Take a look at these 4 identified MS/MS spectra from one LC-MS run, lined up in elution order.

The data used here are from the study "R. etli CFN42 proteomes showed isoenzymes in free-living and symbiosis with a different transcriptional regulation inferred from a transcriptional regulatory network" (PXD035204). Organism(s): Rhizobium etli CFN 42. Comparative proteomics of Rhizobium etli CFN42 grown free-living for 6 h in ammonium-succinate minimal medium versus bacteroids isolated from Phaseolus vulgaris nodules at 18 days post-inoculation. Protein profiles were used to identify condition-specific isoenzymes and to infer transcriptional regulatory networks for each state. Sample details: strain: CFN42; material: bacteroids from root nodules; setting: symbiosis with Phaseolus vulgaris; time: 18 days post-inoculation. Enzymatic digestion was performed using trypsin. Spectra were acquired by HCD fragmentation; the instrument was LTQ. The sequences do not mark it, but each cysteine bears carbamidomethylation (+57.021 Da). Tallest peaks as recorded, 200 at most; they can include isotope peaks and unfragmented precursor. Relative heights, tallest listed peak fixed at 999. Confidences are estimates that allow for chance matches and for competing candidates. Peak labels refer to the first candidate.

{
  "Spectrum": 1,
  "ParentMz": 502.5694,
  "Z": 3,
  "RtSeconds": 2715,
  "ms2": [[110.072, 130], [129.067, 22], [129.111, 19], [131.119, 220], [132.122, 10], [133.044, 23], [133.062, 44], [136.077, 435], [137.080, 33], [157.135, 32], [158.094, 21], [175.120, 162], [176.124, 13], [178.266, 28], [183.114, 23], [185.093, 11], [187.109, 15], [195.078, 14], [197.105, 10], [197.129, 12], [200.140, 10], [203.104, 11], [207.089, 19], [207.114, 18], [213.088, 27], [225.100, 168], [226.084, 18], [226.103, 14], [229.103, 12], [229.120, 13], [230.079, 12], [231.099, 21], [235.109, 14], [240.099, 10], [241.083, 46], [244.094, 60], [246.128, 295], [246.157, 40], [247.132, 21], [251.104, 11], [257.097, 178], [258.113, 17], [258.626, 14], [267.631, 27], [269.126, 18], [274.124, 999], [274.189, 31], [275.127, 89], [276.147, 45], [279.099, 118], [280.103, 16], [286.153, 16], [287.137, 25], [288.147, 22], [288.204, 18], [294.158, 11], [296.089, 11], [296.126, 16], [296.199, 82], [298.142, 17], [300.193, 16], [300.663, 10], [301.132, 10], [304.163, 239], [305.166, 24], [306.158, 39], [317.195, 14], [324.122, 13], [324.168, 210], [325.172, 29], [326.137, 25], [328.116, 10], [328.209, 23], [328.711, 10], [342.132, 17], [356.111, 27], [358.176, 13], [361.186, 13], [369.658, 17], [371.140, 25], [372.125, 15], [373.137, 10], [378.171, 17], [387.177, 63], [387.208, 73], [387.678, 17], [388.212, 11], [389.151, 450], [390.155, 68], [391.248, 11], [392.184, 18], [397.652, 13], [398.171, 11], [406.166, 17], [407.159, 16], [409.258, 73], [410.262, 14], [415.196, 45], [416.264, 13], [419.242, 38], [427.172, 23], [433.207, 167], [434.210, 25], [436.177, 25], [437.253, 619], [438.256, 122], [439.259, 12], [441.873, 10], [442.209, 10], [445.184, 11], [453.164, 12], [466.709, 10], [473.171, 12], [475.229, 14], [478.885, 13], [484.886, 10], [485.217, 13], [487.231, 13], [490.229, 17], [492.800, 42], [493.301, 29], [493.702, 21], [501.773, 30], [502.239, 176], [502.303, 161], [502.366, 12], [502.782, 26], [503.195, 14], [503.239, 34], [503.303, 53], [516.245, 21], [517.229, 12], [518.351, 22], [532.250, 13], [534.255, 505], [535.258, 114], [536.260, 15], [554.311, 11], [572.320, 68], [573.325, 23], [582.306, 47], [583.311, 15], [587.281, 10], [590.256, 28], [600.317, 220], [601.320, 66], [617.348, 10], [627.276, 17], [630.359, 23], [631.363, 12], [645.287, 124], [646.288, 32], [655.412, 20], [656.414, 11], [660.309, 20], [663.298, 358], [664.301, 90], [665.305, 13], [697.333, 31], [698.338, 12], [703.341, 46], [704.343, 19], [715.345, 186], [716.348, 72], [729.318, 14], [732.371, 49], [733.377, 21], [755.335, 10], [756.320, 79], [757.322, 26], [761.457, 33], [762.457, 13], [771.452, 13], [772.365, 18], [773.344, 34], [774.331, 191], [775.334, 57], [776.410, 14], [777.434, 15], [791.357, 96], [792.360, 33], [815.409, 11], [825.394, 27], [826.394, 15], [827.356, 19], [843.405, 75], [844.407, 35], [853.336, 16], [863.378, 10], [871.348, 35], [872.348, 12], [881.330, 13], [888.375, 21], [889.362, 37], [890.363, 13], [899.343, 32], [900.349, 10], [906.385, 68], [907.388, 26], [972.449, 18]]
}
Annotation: y1 +R 175.120; y2 +E 304.163; y3 +E 433.207; y4 +T 534.255; y4++ 267.631; y5 +E 663.298; y6 +Q 791.357; y7 +D 906.385; b2 +HS 225.100; b3 +V 324.168; b4 +L 437.253; b5 +Y 600.317; b5++ 300.663; b6 +D 715.345; b6++ 358.176; b7 +Q 843.405; b8 +E 972.449; y1-NH3 158.094; y2-H2O 286.153; y2-NH3 287.137; y3-H2O 415.196; y4-H2O 516.245; y4-NH3 517.229; y4-H2O++ 258.626; y5-H2O 645.287; y6-H2O 773.344; y6-NH3 774.331; y6-H2O++ 387.177; y7-H2O 888.375; y7-NH3 889.362; y7-NH3++ 445.184; b2-H2O 207.089; b3-H2O 306.158; b4-H2O 419.242; b5-H2O 582.306; b6-H2O 697.333; b7-H2O 825.394; a2 197.105; a4 409.258; a5 572.320; a7 815.409; int. SV 187.109; int. ET-CO 203.104; int. ET-H2O 213.088; int. ET 231.099; int. DQ 244.094; int. YD-CO 251.104; int. YD 279.099; int. SVL 300.193; int. DQE 373.137; int. LYD 392.184; int. YDQ 407.159; imm(H) 110.072; imm(Y) 136.077; imm(Y) M+1 137.080; y1 M+1 176.124; b2 M+1 226.103; int. YD M+1 280.103; y2 M+1 305.166; b3 M+1 325.172; y6-H2O++ M+1 387.678; a4 M+1 410.262; y3 M+1 434.210; b4 M+1 438.256; b4 M+2 439.259; y4 M+1 535.258; y4 M+2 536.260; a5 M+1 573.325; b5-H2O M+1 583.311; b5 M+1 601.320; y5-H2O M+1 646.288; y5 M+1 664.301; y5 M+2 665.305; b6-H2O M+1 698.338; b6 M+1 716.348; y6-NH3 M+1 775.334; y6 M+1 792.360; b7-H2O M+1 826.394; b7 M+1 844.407; y7-NH3 M+1 890.363; y7 M+1 907.388
Proposed peptide: HSVLYDQETEER
How sure: 0.99

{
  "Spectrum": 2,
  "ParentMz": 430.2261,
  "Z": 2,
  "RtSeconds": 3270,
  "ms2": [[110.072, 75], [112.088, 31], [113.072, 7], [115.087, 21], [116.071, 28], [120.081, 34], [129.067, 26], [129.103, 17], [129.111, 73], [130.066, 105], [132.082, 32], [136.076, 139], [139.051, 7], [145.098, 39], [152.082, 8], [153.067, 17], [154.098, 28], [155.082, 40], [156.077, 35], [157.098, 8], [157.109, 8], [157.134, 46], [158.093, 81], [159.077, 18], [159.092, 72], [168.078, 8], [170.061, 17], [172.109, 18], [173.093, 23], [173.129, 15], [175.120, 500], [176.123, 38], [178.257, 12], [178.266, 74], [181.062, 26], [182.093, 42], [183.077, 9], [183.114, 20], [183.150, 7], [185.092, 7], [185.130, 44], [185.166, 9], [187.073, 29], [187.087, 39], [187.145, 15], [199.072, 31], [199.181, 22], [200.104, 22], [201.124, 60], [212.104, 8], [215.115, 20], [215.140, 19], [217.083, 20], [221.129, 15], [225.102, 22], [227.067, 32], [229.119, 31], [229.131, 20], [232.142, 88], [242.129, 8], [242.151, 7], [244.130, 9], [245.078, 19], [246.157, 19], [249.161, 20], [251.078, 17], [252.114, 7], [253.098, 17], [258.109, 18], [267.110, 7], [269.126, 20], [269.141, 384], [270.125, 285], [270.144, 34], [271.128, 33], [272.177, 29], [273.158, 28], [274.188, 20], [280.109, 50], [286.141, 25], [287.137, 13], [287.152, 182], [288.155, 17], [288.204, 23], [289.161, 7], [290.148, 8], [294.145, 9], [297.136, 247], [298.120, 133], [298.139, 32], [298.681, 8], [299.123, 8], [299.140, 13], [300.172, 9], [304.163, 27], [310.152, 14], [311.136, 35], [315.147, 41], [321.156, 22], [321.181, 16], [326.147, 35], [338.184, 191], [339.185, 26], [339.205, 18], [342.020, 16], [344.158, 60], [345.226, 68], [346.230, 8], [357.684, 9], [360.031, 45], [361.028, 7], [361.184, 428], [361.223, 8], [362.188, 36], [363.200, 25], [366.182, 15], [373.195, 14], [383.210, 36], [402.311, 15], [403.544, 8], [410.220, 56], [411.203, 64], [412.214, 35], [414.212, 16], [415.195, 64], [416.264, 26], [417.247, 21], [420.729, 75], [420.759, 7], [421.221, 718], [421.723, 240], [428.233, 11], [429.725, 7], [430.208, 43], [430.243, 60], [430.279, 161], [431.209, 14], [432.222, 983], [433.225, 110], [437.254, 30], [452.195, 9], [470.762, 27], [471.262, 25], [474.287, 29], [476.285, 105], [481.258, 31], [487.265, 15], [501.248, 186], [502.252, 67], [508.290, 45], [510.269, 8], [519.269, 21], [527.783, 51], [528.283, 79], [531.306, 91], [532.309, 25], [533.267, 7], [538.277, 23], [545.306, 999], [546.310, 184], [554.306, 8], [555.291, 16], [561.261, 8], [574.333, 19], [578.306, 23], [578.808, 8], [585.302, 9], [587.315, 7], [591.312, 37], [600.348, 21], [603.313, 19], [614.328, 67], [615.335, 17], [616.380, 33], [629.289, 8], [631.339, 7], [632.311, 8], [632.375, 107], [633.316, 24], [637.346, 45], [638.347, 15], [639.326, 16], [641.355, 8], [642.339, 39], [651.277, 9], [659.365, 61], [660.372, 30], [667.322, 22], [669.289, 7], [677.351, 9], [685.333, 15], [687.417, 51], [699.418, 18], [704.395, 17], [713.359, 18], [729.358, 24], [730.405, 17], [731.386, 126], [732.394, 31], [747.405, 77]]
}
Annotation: y1 +R 175.120; y2 +E 304.163; y3 +G 361.184; y4 +A 432.222; y5 +L 545.306; y5++ 273.158; y6 +W 731.386; b2 +QW 315.147; b3 +L 428.233; b6 +AGE 685.333; y1-H2O 157.109; y1-NH3 158.093; y2-NH3 287.137; y3-NH3 344.158; y4-H2O 414.212; y4-NH3 415.195; y5-NH3 528.283; y6-NH3++ 357.684; b2-H2O 297.136; b2-NH3 298.120; b3-H2O 410.220; b3-NH3 411.203; b4-H2O 481.258; b5-H2O 538.277; b6-H2O 667.322; a2 287.152; precursor-H2O++ 421.221; int. AG 129.067; int. LA-CO 157.134; int. GE-CO 159.077; int. LA 185.130; int. GE 187.073; int. LAG 242.151; int. AGE 258.109; int. WL-CO 272.177; int. WL 300.172; imm(R-NH3) 112.088; imm(W) 159.092; y1 M+1 176.123; a2 M+1 288.155; a2 M+2 289.161; b2-H2O M+1 298.139; b2-NH3 M+1 299.123; b2-H2O M+2 299.140; y3 M+1 362.188; precursor-H2O++ M+1 421.723; y4 M+1 433.225; y5 M+1 546.310; y6 M+1 732.394
Proposed peptide: QWLAGER
How sure: 0.99
Likely also present: QAQWLGR (2+), giving b2 200.104; y2 232.142; y3 345.226; y4 531.306; y5 659.365; y6 730.405

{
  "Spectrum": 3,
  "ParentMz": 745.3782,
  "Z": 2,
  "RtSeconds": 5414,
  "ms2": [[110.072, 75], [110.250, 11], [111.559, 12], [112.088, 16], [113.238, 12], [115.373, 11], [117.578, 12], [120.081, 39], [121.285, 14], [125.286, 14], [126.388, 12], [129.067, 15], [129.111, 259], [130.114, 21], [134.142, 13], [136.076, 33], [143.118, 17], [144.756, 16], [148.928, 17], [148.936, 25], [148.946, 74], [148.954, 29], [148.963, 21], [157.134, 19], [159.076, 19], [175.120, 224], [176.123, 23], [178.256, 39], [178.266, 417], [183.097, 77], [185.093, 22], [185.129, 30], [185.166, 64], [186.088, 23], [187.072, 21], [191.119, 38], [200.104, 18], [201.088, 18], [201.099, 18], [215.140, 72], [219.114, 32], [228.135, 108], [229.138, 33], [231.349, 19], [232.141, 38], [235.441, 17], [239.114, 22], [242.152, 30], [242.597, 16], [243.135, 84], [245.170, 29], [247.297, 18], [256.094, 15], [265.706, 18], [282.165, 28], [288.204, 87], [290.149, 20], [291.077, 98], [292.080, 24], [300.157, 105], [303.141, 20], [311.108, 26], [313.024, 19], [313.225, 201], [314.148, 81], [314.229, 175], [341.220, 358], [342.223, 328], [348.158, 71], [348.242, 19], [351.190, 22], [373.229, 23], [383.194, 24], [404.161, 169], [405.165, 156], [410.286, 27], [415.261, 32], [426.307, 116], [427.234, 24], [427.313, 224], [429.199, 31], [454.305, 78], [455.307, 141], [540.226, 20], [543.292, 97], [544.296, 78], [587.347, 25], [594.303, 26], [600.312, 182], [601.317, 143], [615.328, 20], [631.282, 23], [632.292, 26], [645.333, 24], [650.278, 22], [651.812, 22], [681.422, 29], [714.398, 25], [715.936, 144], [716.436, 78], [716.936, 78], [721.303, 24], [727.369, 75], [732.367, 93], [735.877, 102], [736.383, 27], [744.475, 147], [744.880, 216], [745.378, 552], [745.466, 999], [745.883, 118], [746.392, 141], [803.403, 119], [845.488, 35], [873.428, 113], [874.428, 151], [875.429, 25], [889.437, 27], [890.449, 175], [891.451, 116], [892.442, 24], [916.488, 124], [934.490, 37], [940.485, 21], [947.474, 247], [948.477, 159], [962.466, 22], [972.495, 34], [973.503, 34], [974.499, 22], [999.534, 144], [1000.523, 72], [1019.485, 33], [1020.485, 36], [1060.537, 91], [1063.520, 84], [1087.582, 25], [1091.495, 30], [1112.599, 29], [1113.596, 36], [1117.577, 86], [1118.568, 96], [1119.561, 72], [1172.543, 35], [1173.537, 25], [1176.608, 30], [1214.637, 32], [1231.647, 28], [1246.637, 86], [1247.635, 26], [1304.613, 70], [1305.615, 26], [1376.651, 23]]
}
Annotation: y1 +R 175.120; y2 +L 288.204; y6 645.333; y7 +S 732.367; y8 +A 803.403; y9 +I 916.488; y10 +M(+15.99) 1063.520; y11 +L 1176.608; b2 +NA 186.088; b3 +Q 314.148; b4 +L 427.234; precursor++ 745.378; imm(R-NH3) 112.088; y1 M+1 176.123; precursor++ M+1 745.883; precursor++ M+2 746.392
Proposed peptide: NAQLM(+15.99)IASANGDLR
How sure: 0.90

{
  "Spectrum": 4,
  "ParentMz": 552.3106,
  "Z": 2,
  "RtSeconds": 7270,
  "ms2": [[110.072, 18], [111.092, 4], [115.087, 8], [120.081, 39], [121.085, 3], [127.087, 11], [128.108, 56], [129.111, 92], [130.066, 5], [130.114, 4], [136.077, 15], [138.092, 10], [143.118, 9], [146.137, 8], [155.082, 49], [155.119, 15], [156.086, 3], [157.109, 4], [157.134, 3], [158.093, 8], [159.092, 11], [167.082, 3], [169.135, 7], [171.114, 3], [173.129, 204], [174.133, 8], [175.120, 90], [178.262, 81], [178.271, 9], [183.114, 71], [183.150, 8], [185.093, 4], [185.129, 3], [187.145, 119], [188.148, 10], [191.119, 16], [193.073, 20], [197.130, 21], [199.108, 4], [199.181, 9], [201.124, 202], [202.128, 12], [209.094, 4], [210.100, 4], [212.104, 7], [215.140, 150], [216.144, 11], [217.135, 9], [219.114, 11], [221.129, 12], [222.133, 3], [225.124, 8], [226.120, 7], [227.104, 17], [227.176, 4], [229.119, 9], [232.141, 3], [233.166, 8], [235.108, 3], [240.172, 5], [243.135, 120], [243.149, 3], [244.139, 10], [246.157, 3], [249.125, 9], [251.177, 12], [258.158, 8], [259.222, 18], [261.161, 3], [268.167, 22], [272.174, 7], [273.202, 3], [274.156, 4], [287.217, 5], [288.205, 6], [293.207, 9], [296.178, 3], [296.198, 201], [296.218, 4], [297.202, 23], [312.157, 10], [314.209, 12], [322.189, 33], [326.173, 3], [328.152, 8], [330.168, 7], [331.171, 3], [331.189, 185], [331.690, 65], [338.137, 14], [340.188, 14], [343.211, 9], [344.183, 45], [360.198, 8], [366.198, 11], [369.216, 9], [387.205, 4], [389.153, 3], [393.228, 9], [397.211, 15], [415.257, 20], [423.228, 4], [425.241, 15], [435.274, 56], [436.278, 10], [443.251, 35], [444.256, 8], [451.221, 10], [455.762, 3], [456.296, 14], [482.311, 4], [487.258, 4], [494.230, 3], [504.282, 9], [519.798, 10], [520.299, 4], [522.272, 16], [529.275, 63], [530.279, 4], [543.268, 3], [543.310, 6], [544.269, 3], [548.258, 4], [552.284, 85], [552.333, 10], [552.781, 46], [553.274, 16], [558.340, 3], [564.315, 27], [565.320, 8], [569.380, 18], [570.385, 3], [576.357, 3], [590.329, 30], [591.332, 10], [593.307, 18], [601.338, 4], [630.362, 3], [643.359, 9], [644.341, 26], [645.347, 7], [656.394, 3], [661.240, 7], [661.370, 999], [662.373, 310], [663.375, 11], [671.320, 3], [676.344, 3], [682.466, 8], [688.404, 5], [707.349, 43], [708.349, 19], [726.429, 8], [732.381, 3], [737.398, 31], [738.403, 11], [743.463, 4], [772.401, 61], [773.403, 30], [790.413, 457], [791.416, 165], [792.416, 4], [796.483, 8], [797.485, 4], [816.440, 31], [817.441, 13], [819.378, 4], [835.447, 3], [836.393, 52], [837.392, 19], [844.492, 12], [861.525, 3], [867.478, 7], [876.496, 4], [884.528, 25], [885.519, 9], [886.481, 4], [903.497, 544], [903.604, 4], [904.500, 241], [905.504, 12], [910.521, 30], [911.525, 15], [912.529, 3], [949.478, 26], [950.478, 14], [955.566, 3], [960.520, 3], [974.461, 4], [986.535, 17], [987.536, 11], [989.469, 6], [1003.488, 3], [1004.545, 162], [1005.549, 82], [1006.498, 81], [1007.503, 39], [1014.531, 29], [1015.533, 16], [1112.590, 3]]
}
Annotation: y1 +R 175.120; y2 +F 322.189; y3 +L 435.274; y4 +E 564.315; y5 +P 661.370; y5++ 331.189; y6 +E 790.413; y7 +I 903.497; y8 +T 1004.545; b2 +VT 201.124; b3 +I 314.209; b4 +E 443.251; y1-H2O 157.109; y1-NH3 158.093; y5-H2O 643.359; y5-NH3 644.341; y6-H2O 772.401; y8-H2O 986.535; b2-H2O 183.114; b3-H2O 296.198; b4-H2O 425.241; a2 173.129; a4 415.257; precursor-H2O++ 543.310; int. TI-CO 187.145; int. TI-H2O 197.130; int. EP-CO 199.108; int. EP-H2O 209.094; int. TI 215.140; int. IE-H2O 225.124; int. EP 227.104; int. LF-CO 233.166; int. IE 243.135; int. LF 261.161; int. TIE-H2O 326.173; int. IEP 340.188; int. TIE 344.183; int. PELF 487.258; imm(F) 120.081; imm(F) M+1 121.085; a2 M+1 174.133; int. TI-CO M+1 188.148; b2 M+1 202.128; int. TI M+1 216.144; int. IE M+1 244.139; b3-H2O M+1 297.202; y5++ M+1 331.690; y3 M+1 436.278; b4 M+1 444.256; y4 M+1 565.320; y5-NH3 M+1 645.347; y5 M+1 662.373; y5 M+2 663.375; y6-H2O M+1 773.403; y6 M+1 791.416; y6 M+2 792.416; y7 M+1 904.500; y7 M+2 905.504; y8-H2O M+1 987.536; y8 M+1 1005.549
Proposed peptide: VTIEPELFR
How sure: 0.99